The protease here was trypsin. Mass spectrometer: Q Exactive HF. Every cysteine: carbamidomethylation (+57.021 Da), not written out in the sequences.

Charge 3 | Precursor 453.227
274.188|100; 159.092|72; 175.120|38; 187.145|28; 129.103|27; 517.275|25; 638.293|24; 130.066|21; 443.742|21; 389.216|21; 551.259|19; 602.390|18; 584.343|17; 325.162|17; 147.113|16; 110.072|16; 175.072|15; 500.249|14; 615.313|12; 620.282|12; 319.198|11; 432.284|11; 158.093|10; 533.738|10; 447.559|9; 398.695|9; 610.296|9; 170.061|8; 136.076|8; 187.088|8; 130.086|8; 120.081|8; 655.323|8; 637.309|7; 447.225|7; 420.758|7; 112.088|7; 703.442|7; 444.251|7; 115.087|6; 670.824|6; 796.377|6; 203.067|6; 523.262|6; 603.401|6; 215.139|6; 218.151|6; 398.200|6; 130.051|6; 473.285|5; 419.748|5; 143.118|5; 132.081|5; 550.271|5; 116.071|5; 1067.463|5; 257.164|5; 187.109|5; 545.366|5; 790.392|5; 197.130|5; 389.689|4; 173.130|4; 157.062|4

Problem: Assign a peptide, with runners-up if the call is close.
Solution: QGRPQ[+0.9840]SWQDVR (prob. 0.95)

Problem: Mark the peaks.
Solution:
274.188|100 y2; 159.092|72 imm W; 175.120|38 y1; 187.145|28 ?; 129.103|27 ?; 517.275|25 y4; 638.293|24 b6-NH3; 130.066|21 ?; 443.742|21 ?; 389.216|21 y3; 551.259|19 b5-NH3; 602.390|18 ?; 584.343|17 ?; 325.162|17 b3-NH3; 147.113|16 ?; 110.072|16 ?; 175.072|15 ?; 500.249|14 y4-NH3; 615.313|12 y10^2+; 620.282|12 ?; 319.198|11 ?; 432.284|11 ?; 158.093|10 a2; 533.738|10 b9-H2O^2+; 447.559|9 parent-H2O^3+ 13C; 398.695|9 ?; 610.296|9 ?; 170.061|8 ?; 136.076|8 ?; 187.088|8 ?; 130.086|8 ?; 120.081|8 ?; 655.323|8 b6; 637.309|7 b6-H2O; 447.225|7 parent-H2O^3+; 420.758|7 ?; 112.088|7 imm R-NH3; 703.442|7 ?; 444.251|7 ?; 115.087|6 ?; 670.824|6 ?; 796.377|6 ?; 203.067|6 ?; 523.262|6 ?; 603.401|6 ?; 215.139|6 ?; 218.151|6 ?; 398.200|6 ?; 130.051|6 ?; 473.285|5 ?; 419.748|5 ?; 143.118|5 ?; 132.081|5 ?; 550.271|5 b5-H2O; 116.071|5 ?; 1067.463|5 b9-NH3; 257.164|5 y2-NH3; 187.109|5 ?; 545.366|5 ?; 790.392|5 y6; 197.130|5 ?; 389.689|4 ?; 173.130|4 ?; 157.062|4 ?